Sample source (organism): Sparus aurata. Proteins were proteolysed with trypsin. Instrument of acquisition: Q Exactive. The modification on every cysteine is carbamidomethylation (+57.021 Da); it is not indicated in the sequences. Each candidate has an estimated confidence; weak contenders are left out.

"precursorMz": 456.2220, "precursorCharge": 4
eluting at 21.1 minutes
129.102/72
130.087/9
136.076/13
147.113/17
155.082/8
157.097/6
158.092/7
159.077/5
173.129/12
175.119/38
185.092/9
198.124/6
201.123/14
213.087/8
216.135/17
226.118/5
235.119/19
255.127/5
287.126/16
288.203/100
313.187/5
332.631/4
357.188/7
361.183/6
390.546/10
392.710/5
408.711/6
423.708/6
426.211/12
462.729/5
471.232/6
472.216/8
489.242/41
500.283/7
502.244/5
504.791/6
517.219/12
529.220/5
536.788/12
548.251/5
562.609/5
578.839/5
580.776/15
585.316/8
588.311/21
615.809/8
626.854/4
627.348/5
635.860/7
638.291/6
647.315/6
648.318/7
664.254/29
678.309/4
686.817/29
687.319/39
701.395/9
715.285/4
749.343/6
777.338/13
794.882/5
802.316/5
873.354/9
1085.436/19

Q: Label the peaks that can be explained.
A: {"158.092": "y1-NH3", "175.119": "y1", "235.119": "b2", "288.203": "y2", "313.187": "internal-PSK", "408.711": "y6²⁺", "500.283": "y4", "529.220": "internal-CRPD", "580.776": "y10²⁺", "638.291": "y11²⁺", "678.309": "y12-NH3²⁺", "686.817": "y12²⁺", "687.319": "y12²⁺ iso1"}

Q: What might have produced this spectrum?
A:
#1 HPSKPDASGECRPDLR	99%